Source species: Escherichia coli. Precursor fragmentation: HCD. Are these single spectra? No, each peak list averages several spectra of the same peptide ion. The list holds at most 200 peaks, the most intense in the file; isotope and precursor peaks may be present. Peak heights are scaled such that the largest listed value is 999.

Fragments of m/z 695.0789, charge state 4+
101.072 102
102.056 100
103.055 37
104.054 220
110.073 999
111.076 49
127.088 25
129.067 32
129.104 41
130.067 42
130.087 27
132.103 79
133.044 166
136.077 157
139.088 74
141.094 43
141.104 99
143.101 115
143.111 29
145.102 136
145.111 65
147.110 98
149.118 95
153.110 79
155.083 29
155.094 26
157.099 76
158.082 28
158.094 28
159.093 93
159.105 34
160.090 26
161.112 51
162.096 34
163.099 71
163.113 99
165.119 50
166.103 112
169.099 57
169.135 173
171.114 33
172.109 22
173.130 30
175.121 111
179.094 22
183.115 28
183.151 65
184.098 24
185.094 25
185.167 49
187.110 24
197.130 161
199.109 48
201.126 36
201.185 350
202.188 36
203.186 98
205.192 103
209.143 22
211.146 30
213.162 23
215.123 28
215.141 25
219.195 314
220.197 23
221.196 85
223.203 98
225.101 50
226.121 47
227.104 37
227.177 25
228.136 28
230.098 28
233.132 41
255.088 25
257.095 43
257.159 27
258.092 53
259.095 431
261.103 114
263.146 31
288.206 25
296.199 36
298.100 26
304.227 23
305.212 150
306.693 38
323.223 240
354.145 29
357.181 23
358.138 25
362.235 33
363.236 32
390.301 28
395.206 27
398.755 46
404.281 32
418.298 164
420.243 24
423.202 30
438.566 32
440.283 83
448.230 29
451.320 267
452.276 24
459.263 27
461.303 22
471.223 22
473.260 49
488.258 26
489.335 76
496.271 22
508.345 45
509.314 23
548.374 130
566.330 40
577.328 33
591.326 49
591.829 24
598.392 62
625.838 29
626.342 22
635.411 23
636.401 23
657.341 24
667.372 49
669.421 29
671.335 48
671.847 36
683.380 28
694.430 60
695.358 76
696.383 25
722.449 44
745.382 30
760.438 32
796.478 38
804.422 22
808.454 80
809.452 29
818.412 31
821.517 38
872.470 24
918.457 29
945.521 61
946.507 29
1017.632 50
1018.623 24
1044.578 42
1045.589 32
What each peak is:
ion	m/z
imm(H)	110.073
imm(M)	104.054
imm(C(cam))	133.044
b1	418.298
whole tag	305.212
imm(E)	102.056
b5	808.454
y1	132.103
b2	489.335
b6	945.521
b6++	473.260
imm(H) 13C	111.076
b8++	591.326
b9++	671.335
b7	1044.578
b9++ 13C	671.847
b7 13C	1045.589
b11++	818.412
y2	263.146
int. PTHS	423.202
b5 13C	809.452
b13++	918.457
a1	390.301
b8++ 13C	591.829
b3	636.401
Sequence: (+304.21)-LAFGDHVHC(+57.02)FFAEPTHSPC(+57.02)ML
Estimated confidence: 99%
Modified residues: an iTRAQ 8-plex tag on the N-terminus, carbamidomethylation on C9 and carbamidomethylation on C19; Elemental formula: C118[13C]7H181N32[15N]O33S3; Monoisotopic mass: 2776.2867 Da; Explained intensity: 26%; Bonds covered: 12 of 20; Source protein: D-serine dehydratase (dsdA, P00926); Position in protein: 293-313